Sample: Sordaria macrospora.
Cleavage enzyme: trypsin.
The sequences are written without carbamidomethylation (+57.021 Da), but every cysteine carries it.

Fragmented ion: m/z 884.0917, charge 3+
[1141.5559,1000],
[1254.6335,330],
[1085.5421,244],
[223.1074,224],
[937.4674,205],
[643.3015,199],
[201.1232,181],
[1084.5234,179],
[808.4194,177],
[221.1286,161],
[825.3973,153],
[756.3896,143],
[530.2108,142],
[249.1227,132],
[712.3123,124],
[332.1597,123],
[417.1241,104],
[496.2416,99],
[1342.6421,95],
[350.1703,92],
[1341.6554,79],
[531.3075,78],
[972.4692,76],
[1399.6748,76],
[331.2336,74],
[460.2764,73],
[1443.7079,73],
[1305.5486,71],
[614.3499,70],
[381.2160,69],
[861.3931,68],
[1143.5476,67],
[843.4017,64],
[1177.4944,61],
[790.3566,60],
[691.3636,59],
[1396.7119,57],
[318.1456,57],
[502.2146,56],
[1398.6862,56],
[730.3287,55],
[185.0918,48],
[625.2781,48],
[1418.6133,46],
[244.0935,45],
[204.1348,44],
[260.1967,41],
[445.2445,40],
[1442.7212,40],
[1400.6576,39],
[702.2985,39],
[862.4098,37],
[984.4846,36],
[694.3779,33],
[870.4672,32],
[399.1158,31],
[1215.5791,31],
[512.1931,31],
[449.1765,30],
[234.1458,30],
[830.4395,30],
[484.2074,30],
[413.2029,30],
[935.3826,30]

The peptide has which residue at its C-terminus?
Lysine, symbol K.

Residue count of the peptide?
The peptide has 24 residues.

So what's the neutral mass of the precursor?
Computed: 2649.253 Da. Method: (m/z − 1.00728) × 3.

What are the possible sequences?
TVN[+0.9840]GEDILFAM[+15.9949]TSLGFENYAEALK [0.95]

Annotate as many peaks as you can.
{"260.1967": "y2", "331.2336": "y3", "460.2764": "y4", "531.3075": "y5", "694.3779": "y6", "808.4194": "y7", "937.4674": "y8", "1084.5234": "y9", "1141.5559": "y10", "1254.6335": "y11", "1341.6554": "y12", "1442.7212": "y13", "201.1232": "b2", "502.2146": "b5", "730.3287": "b7", "843.4017": "b8", "484.2074": "b5-18", "712.3123": "b7-18", "825.3973": "b8-18", "972.4692": "b9-18", "244.0935": "int(EN)", "417.1241": "int(N[+0.9840]GED)"}

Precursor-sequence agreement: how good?
The theoretical m/z is 884.0913, which gives an error of +0.5 ppm.

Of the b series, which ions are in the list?
b2, b5, b7 and b8.

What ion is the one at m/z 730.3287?
m/z 730.3287 represents b7, namely the first 7 residues (TVNGEDI), charge 1+.